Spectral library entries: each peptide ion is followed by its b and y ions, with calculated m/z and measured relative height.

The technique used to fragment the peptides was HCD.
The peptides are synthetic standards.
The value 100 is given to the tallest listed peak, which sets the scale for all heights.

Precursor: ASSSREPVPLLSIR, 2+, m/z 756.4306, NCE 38
894.577|100 "y(8)"
175.119|69 "y(1)"
698.456|54 "y(6)"
814.405|48 "b(8)"
1023.620|27 "y(9)"
489.242|24 "b(5)"
1024.542|23 "b(10)"
618.284|18 "b(6)"
375.235|16 "y(3)"
456.233|16 "b(9)^2"
1224.658|10 "b(12)"
288.203|9 "y(2)"
1137.626|9 "b(11)"
488.319|8 "y(4)"
159.076|7 "b(2)"
797.524|5 "y(7)"
1337.742|5 "b(13)"
407.706|4 "b(8)^2"
512.775|4 "b(10)^2"
633.880|4 "y(11)^2"
677.396|4 "y(12)^2"
601.403|3 "y(5)"
715.337|3 "b(7)"
246.108|2 "b(3)"
569.317|2 "b(11)^2"
720.912|2 "y(13)^2"
612.833|1 "b(12)^2"

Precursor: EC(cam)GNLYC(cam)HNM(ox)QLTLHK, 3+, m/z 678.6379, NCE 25
730.842|100 "y(11)^2"
872.917|88 "y(14)^2"
649.311|45 "y(10)^2"
787.384|44 "y(12)^2"
569.295|18 "y(9)^2"
844.406|15 "y(13)^2"
290.081|12 "b(2)"
498.303|8 "y(4)"
284.172|6 "y(2)"
952.932|6 "y(15)^2"
147.113|5 "y(1)"
611.388|5 "y(5)"
739.446|5 "y(6)"
944.400|5 "b(15)^2"
397.256|2 "y(3)"
443.744|2 "y(7)^2"
461.145|2 "b(4)"
574.229|2 "b(5)"
1000.524|2 "y(8)"

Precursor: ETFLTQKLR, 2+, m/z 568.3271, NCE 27
645.404|100 "y(5)"
453.282|65 "y(7)^2"
758.488|47 "y(6)"
905.557|41 "y(7)"
503.806|35 "y(8)^2"
544.357|35 "y(4)"
231.098|18 "b(2)"
378.166|18 "b(3)"
175.119|12 "y(1)"
288.203|12 "y(2)"
379.748|12 "y(6)^2"
416.298|12 "y(3)"

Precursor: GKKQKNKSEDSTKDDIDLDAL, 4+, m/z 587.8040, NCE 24
716.026|100 "b(19)^3"
739.705|45 "b(20)^3"
639.989|36 "b(17)^3"
132.102|31 "y(1)"
677.683|17 "b(18)^3"
203.139|14 "y(2)"
601.646|6 "b(16)^3"
959.479|5 "b(17)^2"
572.309|4 "b(10)^2"
563.952|3 "b(15)^3"
774.388|3 "y(7)"
186.124|2 "b(2)"
406.759|2 "b(7)^2"
514.796|2 "b(9)^2"
845.424|2 "b(15)^2"
901.966|2 "b(16)^2"
1017.510|2 "y(9)"
1073.535|2 "b(19)^2"
318.166|1 "y(3)"
678.999|1 "y(18)^3"

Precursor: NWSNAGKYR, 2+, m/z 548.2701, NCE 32
795.411|100 "y(7)"
708.379|29 "y(6)"
301.130|23 "b(2)"
491.249|23 "y(8)^2"
523.299|16 "y(4)"
594.336|15 "y(5)"
398.209|14 "y(7)^2"
175.119|12 "y(1)"
338.182|6 "y(2)"
388.162|6 "b(3)"
466.277|2 "y(3)"
573.242|2 "b(5)"

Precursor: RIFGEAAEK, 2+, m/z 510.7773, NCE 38
603.325|100 "b(5)"
674.362|95 "b(6)"
745.399|74 "b(7)"
147.113|72 "y(1)"
874.442|36 "b(8)"
276.155|21 "y(2)"
347.193|14 "y(3)"
474.282|13 "b(4)"
418.230|9 "y(4)"
417.261|7 "b(3)"
270.192|6 "b(2)"
751.362|4 "y(7)"
302.166|2 "b(5)^2"
337.685|2 "b(6)^2"
864.446|1 "y(8)"

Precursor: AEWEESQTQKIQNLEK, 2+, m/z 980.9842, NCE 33
631.341|100 "y(5)"
1316.717|97 "y(11)"
880.944|94 "y(14)^2"
1101.626|90 "y(9)"
744.425|87 "y(6)"
503.282|79 "y(4)"
387.166|76 "b(3)"
516.209|72 "b(4)"
276.155|68 "y(2)"
1445.759|59 "y(12)"
147.113|50 "y(1)"
201.087|50 "b(2)"
389.239|50 "y(3)"
872.520|50 "y(7)"
787.905|46 "y(13)^2"
645.251|41 "b(5)"
1330.627|40 "b(11)"
1000.579|39 "y(8)"
723.383|34 "y(12)^2"
1229.685|34 "y(10)"
658.862|27 "y(11)^2"
1574.802|27 "y(13)"
1458.686|20 "b(12)"
961.390|19 "b(8)"
732.284|17 "b(6)"
945.466|16 "y(15)^2"
860.342|14 "b(7)"
1572.729|12 "b(13)"
1089.448|11 "b(9)"
843.410|10 "b(14)^2"
1217.543|10 "b(10)"
1685.813|7 "b(14)"
1760.881|7 "y(14)"
609.275|6 "b(10)^2"
786.868|5 "b(13)^2"
1814.856|5 "b(15)"
665.817|4 "b(11)^2"

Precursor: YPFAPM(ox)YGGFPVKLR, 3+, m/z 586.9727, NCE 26
640.845|100 "y(11)^2"
749.897|56 "y(13)^2"
612.419|45 "y(5)"
676.363|38 "y(12)^2"
306.713|35 "y(5)^2"
798.424|21 "y(14)^2"
261.123|15 "b(2)"
1000.423|15 "b(9)"
479.229|13 "b(4)"
816.509|9 "y(7)"
408.192|7 "b(3)"
723.317|7 "b(6)"
873.531|7 "y(8)"
416.298|6 "y(3)"
1036.594|6 "y(9)"
1147.492|6 "b(10)"
175.119|4 "y(1)"
380.247|4 "y(6)^2"
288.203|2 "y(2)"
437.269|2 "y(8)^2"
515.366|2 "y(4)"
518.801|2 "y(9)^2"
576.282|2 "b(5)"
592.318|2 "y(10)^2"
759.488|2 "y(6)"

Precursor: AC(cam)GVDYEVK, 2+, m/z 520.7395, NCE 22
809.404|100 "y(7)"
232.075|68 "b(2)"
485.221|54 "y(8)^2"
653.314|18 "y(5)"
289.096|10 "b(3)"
246.181|7 "y(2)"
388.165|7 "b(4)"
752.383|7 "y(6)"
538.287|6 "y(4)"
147.113|5 "y(1)"
375.224|2 "y(3)"
795.298|2 "b(7)"
894.366|2 "b(8)"
969.435|1 "y(8)"

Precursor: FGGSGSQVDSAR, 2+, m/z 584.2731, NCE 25
448.215|100 "y(4)"
819.396|100 "y(8)"
482.228|91 "y(10)^2"
547.283|91 "y(5)"
205.097|73 "b(2)"
510.739|73 "y(11)^2"
675.342|64 "y(6)"
262.119|55 "b(3)"
762.374|55 "y(7)"
333.188|45 "y(3)"
349.151|45 "b(4)"
963.449|45 "y(10)"
1020.470|45 "y(11)"
906.428|36 "y(9)"
175.119|18 "y(1)"
406.172|18 "b(5)"
453.717|18 "y(9)^2"
246.156|9 "y(2)"
621.263|9 "b(7)"
720.331|9 "b(8)"
835.358|9 "b(9)"

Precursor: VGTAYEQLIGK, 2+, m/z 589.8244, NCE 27
850.467|100 "y(7)"
204.134|63 "y(2)"
687.404|45 "y(6)"
921.504|43 "y(8)"
1079.573|38 "y(10)"
258.145|23 "b(3)"
317.218|19 "y(3)"
157.097|17 "b(2)"
1022.552|17 "y(9)"
511.779|15 "y(9)^2"
558.361|14 "y(5)"
329.182|10 "b(4)"
425.737|9 "y(7)^2"
430.302|9 "y(4)"
862.430|6 "b(8)"
975.515|6 "b(9)"
147.113|5 "y(1)"
461.256|4 "y(8)^2"
492.245|4 "b(5)"
540.290|3 "y(10)^2"
749.346|2 "b(7)"
621.288|1 "b(6)"

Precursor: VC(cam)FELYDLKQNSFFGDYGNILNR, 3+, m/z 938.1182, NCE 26
1021.506|100 "y(9)"
260.106|93 "b(2)"
1277.124|79 "y(21)^2"
1168.571|69 "b(9)"
1082.526|56 "y(18)^2"
686.394|49 "y(6)"
849.458|49 "y(7)"
1139.069|35 "y(19)^2"
1203.590|32 "y(20)^2"
536.217|28 "b(4)"
402.246|27 "y(3)"
1000.995|27 "y(17)^2"
886.939|25 "y(15)^2"
943.481|24 "y(16)^2"
964.485|24 "y(8)"
1315.643|21 "y(11)"
407.175|19 "b(3)"
289.162|18 "y(2)"
649.301|18 "b(5)"
584.789|13 "b(9)^2"
629.373|12 "y(5)"
749.356|12 "b(12)^2"
812.365|12 "b(6)"
515.330|11 "y(4)"
175.119|9 "y(1)"
927.392|9 "b(7)"
1040.476|9 "b(8)"
1402.675|8 "y(12)"
1516.718|8 "y(13)"
1644.773|8 "y(14)"
822.892|6 "y(14)^2"
1357.139|5 "y(22)^2"
658.325|4 "y(11)^2"
705.840|4 "b(11)^2"
982.448|4 "b(16)^2"
1296.629|4 "b(10)"
1410.672|4 "b(11)"
1497.704|4 "b(12)"
425.233|2 "y(7)^2"
511.257|2 "y(9)^2"
758.863|2 "y(13)^2"
896.424|2 "b(14)^2"
648.818|1 "b(10)^2"
701.841|1 "y(12)^2"
1206.054|1 "b(20)^2"

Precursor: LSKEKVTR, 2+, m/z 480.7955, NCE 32
424.253|100 "y(7)^2"
632.373|77 "y(5)"
380.737|63 "y(6)^2"
503.330|35 "y(4)"
760.468|31 "y(6)"
847.500|21 "y(7)"
175.119|20 "y(1)"
375.235|18 "y(3)"
201.123|11 "b(2)"
458.261|9 "b(4)"
276.167|8 "y(2)"
586.356|4 "b(5)"

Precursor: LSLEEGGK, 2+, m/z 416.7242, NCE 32
719.357|100 "y(7)"
632.325|58 "y(6)"
261.156|37 "y(3)"
519.241|35 "y(5)"
390.198|33 "y(4)"
201.123|28 "b(2)"
147.113|10 "y(1)"
204.134|8 "y(2)"